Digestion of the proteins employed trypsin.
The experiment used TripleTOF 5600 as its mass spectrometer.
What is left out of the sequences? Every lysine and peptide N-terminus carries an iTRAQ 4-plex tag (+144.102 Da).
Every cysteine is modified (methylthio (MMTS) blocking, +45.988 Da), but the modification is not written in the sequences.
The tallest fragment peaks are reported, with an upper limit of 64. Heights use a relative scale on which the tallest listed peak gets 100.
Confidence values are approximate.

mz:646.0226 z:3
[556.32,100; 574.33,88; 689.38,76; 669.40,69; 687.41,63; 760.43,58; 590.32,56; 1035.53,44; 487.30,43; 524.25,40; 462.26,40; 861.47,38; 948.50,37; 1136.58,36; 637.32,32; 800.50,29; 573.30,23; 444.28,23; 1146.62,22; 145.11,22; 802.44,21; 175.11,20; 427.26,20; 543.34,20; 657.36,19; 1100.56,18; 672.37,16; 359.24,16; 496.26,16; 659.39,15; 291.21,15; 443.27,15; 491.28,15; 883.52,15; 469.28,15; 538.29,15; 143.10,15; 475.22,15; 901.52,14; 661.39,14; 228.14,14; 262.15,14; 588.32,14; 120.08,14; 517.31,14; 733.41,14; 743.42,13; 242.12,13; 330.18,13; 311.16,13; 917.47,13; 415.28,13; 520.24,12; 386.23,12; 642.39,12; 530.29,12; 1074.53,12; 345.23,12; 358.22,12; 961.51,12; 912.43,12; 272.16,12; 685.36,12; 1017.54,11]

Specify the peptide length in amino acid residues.
Residue count: 17.

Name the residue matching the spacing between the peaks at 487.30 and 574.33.
The spacing of 87.03 matches serine (S), whose residue mass is 87.03.

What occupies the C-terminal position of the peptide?
Residue: arginine (R).

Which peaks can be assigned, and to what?
y2+ 262.15, y4+ 462.26, y5+ 590.32, y6+ 689.38, y7+ 760.43, y8+ 861.47, y9+ 948.50, y10+ 1035.53, y11+ 1136.58, b2+ 359.24, b3+ 487.30, b4+ 574.33, b5+ 687.41, b6+ 800.50, y5-NH3+ 573.30, y6-NH3+ 672.37, y10-H2O+ 1017.54, b3-H2O+ 469.28, b4-H2O+ 556.32, b5-H2O+ 669.40, b7-H2O+ 883.52, internal TAV 272.16, tag ion 145.11

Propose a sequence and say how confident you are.
LTQSLITSSTAVQSLSR, 0.99